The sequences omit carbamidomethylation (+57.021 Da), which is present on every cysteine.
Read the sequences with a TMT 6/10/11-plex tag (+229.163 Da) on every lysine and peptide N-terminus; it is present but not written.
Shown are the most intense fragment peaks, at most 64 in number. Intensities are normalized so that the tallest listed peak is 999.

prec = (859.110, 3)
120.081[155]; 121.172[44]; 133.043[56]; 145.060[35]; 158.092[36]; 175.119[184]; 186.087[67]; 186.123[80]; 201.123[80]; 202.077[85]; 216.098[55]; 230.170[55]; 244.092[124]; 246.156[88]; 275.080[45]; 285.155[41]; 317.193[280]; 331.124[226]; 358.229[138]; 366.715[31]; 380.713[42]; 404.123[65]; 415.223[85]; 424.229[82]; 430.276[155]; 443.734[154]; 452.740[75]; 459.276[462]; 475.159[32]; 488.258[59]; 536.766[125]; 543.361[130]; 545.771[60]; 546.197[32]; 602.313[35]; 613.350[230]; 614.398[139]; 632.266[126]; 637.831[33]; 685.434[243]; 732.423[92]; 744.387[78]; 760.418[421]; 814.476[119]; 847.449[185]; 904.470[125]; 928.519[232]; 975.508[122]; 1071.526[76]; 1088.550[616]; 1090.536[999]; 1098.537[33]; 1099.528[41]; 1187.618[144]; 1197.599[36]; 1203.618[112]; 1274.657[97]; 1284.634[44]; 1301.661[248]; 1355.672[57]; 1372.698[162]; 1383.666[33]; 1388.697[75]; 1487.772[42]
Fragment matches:
m/z 1090.536: b9
m/z 1088.550: y10
m/z 459.276: b2
m/z 760.418: b5
m/z 317.193: y3
m/z 1301.661: y12
m/z 685.434: y7
m/z 928.519: y9
m/z 613.350: b4
m/z 331.124: internal-SGAD
m/z 847.449: b6
m/z 175.119: y1
m/z 1372.698: y13
m/z 430.276: y4
m/z 120.081: imm. F
m/z 1187.618: y11
m/z 614.398: y6
m/z 358.229: b1
m/z 543.361: y5
m/z 904.470: b7
m/z 244.092: internal-NE
m/z 975.508: b8
m/z 814.476: y8
m/z 1203.618: b10
m/z 1274.657: b11
m/z 732.423: a5
m/z 246.156: y2
m/z 1071.526: y10-NH3
m/z 1388.697: b12
m/z 186.087: internal-AN
m/z 404.123: internal-CNE
m/z 1355.672: y13-NH3
m/z 133.043: imm. C(cam)
m/z 230.170: whole tag
m/z 216.098: internal-SGA
m/z 275.080: internal-CN
m/z 1284.634: y12-NH3
m/z 1487.772: b13
m/z 285.155: internal-ANV
m/z 158.092: y1-NH3
m/z 145.060: internal-SG
m/z 475.159: internal-CNEA
Top candidate: QTPGFSGADIANVCNEAALIAAR
Confidence: 99%
Other candidates: none in contention
Modifications: only the fixed ones; Chemical formula: C107[13C]4H180N31[15N]O36S; Calculated mass: 2574.3063 Da; Explained intensity: 83%; Cleavages seen: 21 of 22; Observed mass: 2574.308 Da; Order taken from the database: P3-G4

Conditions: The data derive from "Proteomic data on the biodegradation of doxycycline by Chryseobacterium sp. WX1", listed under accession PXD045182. Origin (species): Chryseobacterium sp. P567. Digested with trypsin. Mass spectrometer: Orbitrap Exploris 480. Fragmentation method: HCD.